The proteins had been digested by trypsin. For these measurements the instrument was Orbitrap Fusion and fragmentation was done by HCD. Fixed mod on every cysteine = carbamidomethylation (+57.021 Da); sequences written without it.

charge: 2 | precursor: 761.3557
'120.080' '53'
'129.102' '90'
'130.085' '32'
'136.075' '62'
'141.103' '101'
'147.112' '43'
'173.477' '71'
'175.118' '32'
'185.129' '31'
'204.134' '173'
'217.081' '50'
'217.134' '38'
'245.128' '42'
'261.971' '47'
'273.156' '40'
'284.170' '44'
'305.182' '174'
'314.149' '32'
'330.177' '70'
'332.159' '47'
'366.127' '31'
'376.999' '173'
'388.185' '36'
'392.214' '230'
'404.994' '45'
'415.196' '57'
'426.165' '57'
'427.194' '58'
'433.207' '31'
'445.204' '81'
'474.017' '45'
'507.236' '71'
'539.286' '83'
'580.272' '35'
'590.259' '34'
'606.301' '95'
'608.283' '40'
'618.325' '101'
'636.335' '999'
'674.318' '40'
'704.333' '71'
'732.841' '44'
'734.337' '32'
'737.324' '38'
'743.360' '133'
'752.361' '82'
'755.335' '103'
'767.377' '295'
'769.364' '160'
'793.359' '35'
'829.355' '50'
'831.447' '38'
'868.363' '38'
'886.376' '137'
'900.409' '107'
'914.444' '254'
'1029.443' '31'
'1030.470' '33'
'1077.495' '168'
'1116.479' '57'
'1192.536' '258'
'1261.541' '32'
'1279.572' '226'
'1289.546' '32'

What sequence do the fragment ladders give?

The precursor sits at m/z 761.3557 with charge 2+, so the neutral mass is 1520.697 Da.

y ladder from the C-terminus, baseline water + proton = 19.018:
y1 147.112: +128.094 = K
y2 204.134: +57.022 = G
y3 305.182: +101.048 = T
y4 392.214: +87.032 = S
y5 539.286: +147.072 = F
y6 636.335: +97.049 = P
y7 767.377: +131.042 = M
y8 914.444: +147.067 = F
y10 1192.536: +278.092 = a mass that would fit D + Y, or F + M, or M + M(+15.99)
y11 1279.572: +87.036 = S
From the final y ion to the full peptide (MH+): 242.13 = a mass that would fit E + L/I, or K + N

b ladder as read from the N-terminus, with a proton (1.007) as the base:
b(n) 330.177: +329.170 = a stretch that the mass alone does not identify
b(n) 445.204: +115.027 = D
b(n) 755.335: +310.131 = a mass that would fit F + Y
b(n) 886.376: +131.041 = M

b 445.204 plus y 914.444 differs from the neutral mass plus two protons by 163.06 = Y

Together the steps give <242.13>SDYFMPFSTGK, with each open stretch written as its mass.

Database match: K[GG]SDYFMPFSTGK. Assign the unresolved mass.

242.13: K[GG], 242.138 by calculation
Peptide mass: 1520.697 Da (calculated).

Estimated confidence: 99%
Marked peaks: 636.335 y6; 767.377 y7; 1192.536 y10; 914.444 y8; 392.214 y4; 1279.572 y11; 305.182 y3; 204.134 y2; 886.376 b6; 755.335 b5; 618.325 y6-18; 129.102 y1-18; 539.286 y5; 445.204 b3; 330.177 b2; 136.075 imm(Y); 427.194 b3-18; 426.165 internal DYF; 120.080 imm(F); 332.159 internal PFS; 147.112 y1; 245.128 internal PF; 217.134 internal PF-28; 868.363 b6-18; 737.324 b5-18; 590.259 b4-18; 130.085 y1-17; 314.149 internal PFS-18; 433.207 internal PFST; 366.127 internal SDY